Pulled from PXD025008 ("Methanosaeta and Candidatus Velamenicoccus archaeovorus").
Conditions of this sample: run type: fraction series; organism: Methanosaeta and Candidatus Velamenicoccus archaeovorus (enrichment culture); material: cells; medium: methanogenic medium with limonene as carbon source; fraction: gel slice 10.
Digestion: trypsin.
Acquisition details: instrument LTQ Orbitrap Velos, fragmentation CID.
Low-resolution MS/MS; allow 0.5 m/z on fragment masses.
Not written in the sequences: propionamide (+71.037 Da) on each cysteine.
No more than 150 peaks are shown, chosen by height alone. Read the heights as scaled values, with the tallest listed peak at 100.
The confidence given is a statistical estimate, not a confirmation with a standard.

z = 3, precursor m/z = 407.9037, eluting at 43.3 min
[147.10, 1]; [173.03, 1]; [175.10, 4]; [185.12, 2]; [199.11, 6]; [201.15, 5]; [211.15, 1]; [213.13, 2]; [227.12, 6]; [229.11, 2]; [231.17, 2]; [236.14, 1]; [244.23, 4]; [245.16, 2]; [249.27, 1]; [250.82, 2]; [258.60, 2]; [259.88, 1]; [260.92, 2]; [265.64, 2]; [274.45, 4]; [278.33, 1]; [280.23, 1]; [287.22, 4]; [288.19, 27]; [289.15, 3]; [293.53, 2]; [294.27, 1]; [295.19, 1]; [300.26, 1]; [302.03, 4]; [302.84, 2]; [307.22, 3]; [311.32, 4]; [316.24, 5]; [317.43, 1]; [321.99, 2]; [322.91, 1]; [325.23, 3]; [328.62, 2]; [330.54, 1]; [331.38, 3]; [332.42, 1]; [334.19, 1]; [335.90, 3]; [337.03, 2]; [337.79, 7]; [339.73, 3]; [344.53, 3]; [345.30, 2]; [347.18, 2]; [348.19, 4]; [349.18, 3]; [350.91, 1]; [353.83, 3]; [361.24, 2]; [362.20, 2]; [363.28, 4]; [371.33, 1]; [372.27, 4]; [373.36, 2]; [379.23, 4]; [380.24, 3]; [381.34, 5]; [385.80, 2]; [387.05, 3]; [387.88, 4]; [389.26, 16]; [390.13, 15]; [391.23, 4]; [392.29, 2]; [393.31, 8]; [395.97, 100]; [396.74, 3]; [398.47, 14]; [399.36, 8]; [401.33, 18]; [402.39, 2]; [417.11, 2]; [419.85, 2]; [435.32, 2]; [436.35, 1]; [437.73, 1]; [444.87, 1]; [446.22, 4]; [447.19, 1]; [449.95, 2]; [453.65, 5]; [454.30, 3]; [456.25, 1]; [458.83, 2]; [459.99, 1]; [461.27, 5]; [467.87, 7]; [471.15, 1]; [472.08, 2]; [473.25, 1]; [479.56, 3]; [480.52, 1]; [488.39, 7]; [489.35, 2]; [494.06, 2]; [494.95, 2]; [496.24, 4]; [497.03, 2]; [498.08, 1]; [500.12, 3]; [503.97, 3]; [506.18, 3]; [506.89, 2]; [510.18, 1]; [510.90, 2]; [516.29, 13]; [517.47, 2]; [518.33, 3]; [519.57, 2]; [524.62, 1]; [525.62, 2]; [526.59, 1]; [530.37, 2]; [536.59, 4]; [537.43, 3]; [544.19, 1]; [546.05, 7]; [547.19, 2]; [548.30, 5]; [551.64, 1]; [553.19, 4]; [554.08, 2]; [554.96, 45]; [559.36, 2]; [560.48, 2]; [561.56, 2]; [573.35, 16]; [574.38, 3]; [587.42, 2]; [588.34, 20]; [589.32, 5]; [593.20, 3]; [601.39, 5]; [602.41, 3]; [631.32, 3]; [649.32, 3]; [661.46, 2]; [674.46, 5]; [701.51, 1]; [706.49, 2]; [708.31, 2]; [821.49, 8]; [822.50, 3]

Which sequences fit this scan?
LPHISTGDILR [99%]

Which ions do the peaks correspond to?
y1 (175.10) | y2 (288.19) | y3 (401.33) | y4 (516.29) | y5 (573.35) | y6 (674.46) | y10++ (554.96) | b3 (348.19) | b4 (461.27) | b5 (548.30) | b6 (649.32) | b8 (821.49) | y3 iso1 (402.39) | y4 iso1 (517.47) | y5 iso1 (574.38) | b8 iso1 (822.50)